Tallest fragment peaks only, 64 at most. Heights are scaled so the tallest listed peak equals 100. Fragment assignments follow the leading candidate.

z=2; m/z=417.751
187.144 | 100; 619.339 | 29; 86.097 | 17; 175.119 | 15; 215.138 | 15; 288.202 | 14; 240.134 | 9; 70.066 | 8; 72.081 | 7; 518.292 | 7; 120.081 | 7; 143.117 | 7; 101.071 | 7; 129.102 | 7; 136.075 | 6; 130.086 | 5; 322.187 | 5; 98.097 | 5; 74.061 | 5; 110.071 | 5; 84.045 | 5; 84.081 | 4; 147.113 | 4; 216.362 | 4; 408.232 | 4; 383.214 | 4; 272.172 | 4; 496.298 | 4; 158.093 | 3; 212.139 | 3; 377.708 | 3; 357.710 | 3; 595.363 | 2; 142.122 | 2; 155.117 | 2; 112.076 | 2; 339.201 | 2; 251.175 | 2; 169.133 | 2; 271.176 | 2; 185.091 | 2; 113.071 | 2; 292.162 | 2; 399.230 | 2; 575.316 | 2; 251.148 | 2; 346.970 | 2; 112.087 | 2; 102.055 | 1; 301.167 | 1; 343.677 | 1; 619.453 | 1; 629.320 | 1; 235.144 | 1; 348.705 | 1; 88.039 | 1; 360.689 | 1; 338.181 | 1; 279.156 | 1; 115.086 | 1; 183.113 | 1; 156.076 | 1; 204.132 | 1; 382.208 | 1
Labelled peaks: V immonium at 72.081 | L/I immonium at 86.097 | a1 at 98.097 | H immonium at 110.071 | R-NH3 immonium at 112.087 | y1-NH3 at 158.093 | y1 at 175.119 | a2 at 212.139 | b2 at 240.134 | internal IHA at 322.187 | b3 at 339.201 | y3 at 383.214 | y4 at 496.298 | y5 at 595.363
Best match: (+26.02)-VNVIHAR [uncertain]

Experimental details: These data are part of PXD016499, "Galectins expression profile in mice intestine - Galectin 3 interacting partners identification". This one is from Mus musculus. Sample conditions: strain: C57BL/6; material: jejunum enterocytes. Digested with trypsin. Spectra were acquired by HCD fragmentation.